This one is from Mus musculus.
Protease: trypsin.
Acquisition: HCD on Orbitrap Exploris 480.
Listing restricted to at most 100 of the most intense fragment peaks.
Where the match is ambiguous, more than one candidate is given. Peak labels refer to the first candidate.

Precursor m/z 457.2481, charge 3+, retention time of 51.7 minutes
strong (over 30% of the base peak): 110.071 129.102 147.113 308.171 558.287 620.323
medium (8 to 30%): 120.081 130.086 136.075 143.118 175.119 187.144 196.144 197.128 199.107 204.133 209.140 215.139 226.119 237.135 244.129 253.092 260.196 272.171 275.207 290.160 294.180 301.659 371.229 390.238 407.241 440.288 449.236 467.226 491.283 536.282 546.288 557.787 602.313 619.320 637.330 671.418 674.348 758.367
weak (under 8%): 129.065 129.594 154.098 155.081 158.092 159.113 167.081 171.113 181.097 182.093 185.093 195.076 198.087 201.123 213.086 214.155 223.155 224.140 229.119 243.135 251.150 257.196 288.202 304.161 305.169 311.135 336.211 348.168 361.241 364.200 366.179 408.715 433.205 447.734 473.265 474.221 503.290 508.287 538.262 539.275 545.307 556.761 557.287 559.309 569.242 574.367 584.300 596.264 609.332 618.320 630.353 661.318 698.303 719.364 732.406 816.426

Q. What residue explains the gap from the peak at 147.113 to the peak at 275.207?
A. gap=128.094; residue=lysine (K); residue mass=128.095

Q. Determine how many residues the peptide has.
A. It has 12 residues.

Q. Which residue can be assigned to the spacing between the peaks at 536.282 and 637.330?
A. The difference is 101.048, which corresponds to threonine (T), residue mass 101.048.

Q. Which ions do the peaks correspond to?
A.
ion	m/z
y1 +K	147.113
y2 +K	275.207
y3 +D	390.238
y4 +T	491.283
y5 +E	620.323
b2 +GI	171.113
b3 +H	308.171
b4 +V	407.241
b5 +E	536.282
b6 +T	637.330
y1-H2O	129.102
y1-NH3	130.086
y2-H2O	257.196
y2-NH3++	129.594
y5-H2O	602.313
y5-H2O++	301.659
b3-H2O	290.160
b6-H2O	619.320
b7-H2O	732.406
a2	143.118
a5	508.287
a6	609.332
int HVE-H2O	348.168
int HVE	366.179
int HVET	467.226
int ETDK	474.221
immonium H	110.071

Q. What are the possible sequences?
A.
1) GIHVETLETDKK | 99%

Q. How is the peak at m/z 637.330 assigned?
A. The ion b6 gives the peak at m/z 637.330; it corresponds to the first 6 residues (GIHVET), charge 1+.

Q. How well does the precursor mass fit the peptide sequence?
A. Theoretical m/z 457.2489; mass error -1.8 ppm.

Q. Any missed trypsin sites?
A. missed=1; after K11.

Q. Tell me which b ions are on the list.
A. b2, b3, b4, b5 and b6.